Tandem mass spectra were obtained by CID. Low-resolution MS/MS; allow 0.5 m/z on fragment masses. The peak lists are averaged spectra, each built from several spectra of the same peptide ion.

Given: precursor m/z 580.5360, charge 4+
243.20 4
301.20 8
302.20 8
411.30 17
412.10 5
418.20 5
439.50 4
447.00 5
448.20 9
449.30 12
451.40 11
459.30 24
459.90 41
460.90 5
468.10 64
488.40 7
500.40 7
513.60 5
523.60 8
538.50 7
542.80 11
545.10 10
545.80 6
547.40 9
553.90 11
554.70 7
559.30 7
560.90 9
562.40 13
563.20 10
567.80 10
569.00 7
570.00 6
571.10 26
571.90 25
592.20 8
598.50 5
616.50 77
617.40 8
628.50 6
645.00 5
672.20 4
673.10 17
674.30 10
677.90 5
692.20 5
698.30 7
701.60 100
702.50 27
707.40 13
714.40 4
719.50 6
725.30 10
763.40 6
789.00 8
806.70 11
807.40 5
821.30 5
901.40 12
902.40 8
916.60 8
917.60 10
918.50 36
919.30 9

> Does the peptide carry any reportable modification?
Yes: oxidation on M11 and carbamidomethylation on C16.

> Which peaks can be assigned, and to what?
411.30 (y7++ or b11+++) | 418.20 (y4) | 459.90 (y8++) | 468.10 (b13+++) | 542.80 (b10++) | 545.10 (y10++) | 547.40 (y5) | 616.50 (b11++) | 673.10 (b12++) | 701.60 (b13++ or b19+++) | 707.40 (y6) | 725.30 (b20+++) | 821.30 (y7) | 901.40 (y8-NH3) | 902.40 (y8-NH3 13C) | 918.50 (y8)

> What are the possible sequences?
LNHLEGAHVIM(+15.99)LGPNC(+57.02)EEAAK
Estimated probability: 99%

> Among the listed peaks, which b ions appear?
b10, b11, b12, b13 and b20.